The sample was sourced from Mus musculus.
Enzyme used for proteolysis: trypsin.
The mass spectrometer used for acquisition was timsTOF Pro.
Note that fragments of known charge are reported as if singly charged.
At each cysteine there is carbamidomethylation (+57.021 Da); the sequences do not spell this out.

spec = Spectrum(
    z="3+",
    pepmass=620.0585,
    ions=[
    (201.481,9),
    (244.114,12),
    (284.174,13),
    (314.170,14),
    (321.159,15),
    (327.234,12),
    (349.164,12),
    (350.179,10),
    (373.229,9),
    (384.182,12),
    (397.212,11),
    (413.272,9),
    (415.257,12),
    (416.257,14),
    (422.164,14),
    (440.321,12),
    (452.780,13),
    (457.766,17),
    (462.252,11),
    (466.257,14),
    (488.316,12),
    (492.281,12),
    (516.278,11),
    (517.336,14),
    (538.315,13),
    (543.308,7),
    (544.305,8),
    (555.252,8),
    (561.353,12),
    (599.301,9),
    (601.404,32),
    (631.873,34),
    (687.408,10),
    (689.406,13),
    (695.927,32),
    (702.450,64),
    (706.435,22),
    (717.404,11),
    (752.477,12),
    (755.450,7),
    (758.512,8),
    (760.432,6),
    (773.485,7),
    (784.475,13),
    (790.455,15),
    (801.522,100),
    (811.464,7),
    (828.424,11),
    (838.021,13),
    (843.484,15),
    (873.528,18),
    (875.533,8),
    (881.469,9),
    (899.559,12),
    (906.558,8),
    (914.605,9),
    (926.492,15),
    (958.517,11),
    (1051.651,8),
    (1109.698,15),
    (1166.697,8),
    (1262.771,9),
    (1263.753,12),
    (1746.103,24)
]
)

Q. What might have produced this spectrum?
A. LAGLLKPGGHLVTLVTLR, 0.99

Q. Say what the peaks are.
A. 349.164 -> internal PGGH | 415.257 -> internal TLVT | 488.316 -> y_4 | 517.336 -> y_9-H2O++ | 601.404 -> y_5 | 631.873 -> y_12++ | 687.408 -> y_13-NH3++ | 695.927 -> y_13++ | 702.450 -> y_6 | 752.477 -> y_14++ | 801.522 -> y_7 | 914.605 -> y_8 | 1051.651 -> y_9 | 1262.771 -> y_12

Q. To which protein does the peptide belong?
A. Indolethylamine N-methyltransferase (Inmt, P40936), residues 184 to 201.

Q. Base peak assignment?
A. The signal at m/z 801.522 is annotated y_7: the last 7 residues (VTLVTLR), charge 1+.

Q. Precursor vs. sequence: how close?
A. m/z calculated: 620.0594. Resulting error: -1.5 ppm.